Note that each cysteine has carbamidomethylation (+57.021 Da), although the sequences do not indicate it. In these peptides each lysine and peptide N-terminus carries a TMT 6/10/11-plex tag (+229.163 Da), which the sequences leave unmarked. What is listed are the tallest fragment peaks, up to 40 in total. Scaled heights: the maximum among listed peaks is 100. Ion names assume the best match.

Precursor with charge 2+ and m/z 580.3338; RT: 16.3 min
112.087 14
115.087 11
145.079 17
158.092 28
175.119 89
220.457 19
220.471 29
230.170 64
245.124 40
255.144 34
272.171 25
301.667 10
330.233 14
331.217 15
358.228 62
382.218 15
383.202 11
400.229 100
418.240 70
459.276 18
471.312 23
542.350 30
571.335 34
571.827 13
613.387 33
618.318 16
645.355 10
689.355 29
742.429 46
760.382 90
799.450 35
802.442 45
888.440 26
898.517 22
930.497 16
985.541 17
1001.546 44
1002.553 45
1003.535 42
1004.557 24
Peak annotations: y4-H2O (400.23), y1 (175.12), y4 (418.24), cleaved tag (230.17), b1 (358.23), b5 (742.43), y8 (802.44), y2-NH3 (245.12), b6 (799.45), p-H2O++ (571.34), b4 (613.39), b3 (542.35), y7 (689.36), y1-NH3 (158.09), b2 (471.31), b7 (898.52), b8 (985.54), y6 (618.32), a1 (330.23), immonium R-NH3 (112.09), p-NH3++ (571.83)
Potential peptides:
1) QLAAEGVSR (0.99)
PTMs: only the fixed ones
Formula: C46[13C]4H87N14[15N]O16
Mass error: -2.5 ppm
Matched intensity: 62%
Bonds covered: 8 of 8
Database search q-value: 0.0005
Protein: Valine--tRNA ligase (valS, A0ABX6NJ08)
Protein positions: 98-106
Protein's organism: Oceanidesulfovibrio marinus
Order not shown by the fragments: none

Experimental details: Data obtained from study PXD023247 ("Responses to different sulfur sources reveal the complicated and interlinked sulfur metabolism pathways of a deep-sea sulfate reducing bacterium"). Sampled organism(s): Oceanidesulfovibrio marinus. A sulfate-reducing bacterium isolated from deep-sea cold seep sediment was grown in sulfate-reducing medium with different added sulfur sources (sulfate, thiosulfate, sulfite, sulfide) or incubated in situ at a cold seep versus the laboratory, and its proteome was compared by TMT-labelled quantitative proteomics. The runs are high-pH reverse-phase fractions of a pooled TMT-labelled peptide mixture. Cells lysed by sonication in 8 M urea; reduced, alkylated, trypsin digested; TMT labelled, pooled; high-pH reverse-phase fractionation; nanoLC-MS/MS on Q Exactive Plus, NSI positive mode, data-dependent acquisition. Protein digestion was performed with trypsin. Instrument: Q Exactive Plus (fragmentation by HCD).